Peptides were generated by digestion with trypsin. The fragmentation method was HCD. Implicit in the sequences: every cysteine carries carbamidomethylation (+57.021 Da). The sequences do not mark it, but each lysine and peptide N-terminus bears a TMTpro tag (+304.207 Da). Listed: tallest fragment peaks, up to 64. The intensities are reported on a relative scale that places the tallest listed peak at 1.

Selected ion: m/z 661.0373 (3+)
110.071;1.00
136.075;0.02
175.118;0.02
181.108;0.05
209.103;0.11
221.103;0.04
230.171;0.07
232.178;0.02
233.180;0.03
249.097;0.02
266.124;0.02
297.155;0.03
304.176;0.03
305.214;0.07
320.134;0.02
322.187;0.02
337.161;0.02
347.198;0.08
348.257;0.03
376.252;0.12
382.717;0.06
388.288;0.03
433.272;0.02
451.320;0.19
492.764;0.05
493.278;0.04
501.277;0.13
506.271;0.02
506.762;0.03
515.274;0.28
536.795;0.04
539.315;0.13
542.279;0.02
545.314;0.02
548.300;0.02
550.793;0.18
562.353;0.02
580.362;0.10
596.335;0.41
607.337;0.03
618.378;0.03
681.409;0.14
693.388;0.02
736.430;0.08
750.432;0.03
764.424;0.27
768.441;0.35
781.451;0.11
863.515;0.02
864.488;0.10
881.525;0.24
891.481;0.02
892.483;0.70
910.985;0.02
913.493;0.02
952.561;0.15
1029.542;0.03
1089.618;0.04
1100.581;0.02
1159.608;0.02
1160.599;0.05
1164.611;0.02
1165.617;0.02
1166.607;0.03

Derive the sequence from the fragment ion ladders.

The precursor sits at m/z 661.0373 with charge 3+, so the neutral mass is 1980.090 Da.

Reading the y ions from the C-terminus, with water plus a proton (19.018) as the start:
y1 451.320: +432.302 = K(+304.21)
y2 580.362: +129.042 = E
y3 681.409: +101.047 = T
y4 768.441: +87.032 = S
y5 881.525: +113.084 = L/I
y6 952.561: +71.036 = A
y7 1089.618: +137.057 = H
Difference between MH+ and the last y ion: 891.48 = unidentified residues

The b ladder begins at 1.007 (a proton) and is read from the N-terminus:
b1 376.252: +375.245 = A with the terminal +304.21
b2 539.315: +163.063 = Y
b3 596.335: +57.020 = G
b4 693.388: +97.053 = P
b5 764.424: +71.036 = A
b6 892.483: +128.059 = Q
b7 1029.542: +137.059 = H
b8 1100.581: +71.039 = A

Matched peptide: AYGPAQHAISTEK. Calculated mass: 1980.093 Da. Note that the steps do not separate L from I.

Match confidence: 99%
Annotated peaks: 110.07 Imm-H, 136.08 Imm-Y, 181.11 internal HA-28, 209.10 internal HA, 266.12 internal QH, 297.16 internal PAQ, 305.21 cleaved tag, 322.19 internal HAI, 337.16 internal AQH, 348.26 a1, 376.25 b1, 451.32 y1, 506.27 b7-18(2+), 506.76 b7-17(2+), 515.27 b7(2+), 536.80 y7-17(2+), 539.32 b2, 542.28 b8-17(2+), 545.31 y7(2+), 550.79 b8(2+), 562.35 y2-18, 580.36 y2, 596.34 b3, 607.34 b9(2+), 681.41 y3, 693.39 b4, 736.43 a5, 750.43 y4-18, 764.42 b5, 768.44 y4, 863.52 y5-18, 864.49 a6, 881.53 y5, 892.48 b6, 952.56 y6, 1029.54 b7, 1089.62 y7, 1100.58 b8